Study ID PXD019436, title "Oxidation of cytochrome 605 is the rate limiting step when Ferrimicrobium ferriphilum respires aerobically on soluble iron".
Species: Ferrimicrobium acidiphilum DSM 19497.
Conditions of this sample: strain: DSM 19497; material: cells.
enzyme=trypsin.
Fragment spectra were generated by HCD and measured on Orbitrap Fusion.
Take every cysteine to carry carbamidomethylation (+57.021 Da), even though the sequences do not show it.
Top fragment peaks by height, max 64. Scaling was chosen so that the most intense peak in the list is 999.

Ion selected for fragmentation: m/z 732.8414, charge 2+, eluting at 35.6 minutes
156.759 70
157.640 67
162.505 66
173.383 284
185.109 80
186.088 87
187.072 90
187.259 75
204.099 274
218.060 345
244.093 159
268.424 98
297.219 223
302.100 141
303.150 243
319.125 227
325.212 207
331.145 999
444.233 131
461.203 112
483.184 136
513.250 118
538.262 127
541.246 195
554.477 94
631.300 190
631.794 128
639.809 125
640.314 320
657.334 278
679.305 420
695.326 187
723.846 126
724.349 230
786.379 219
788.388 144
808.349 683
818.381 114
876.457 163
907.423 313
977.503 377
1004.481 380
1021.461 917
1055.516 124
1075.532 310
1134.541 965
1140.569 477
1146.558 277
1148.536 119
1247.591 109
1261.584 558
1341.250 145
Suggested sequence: unidentified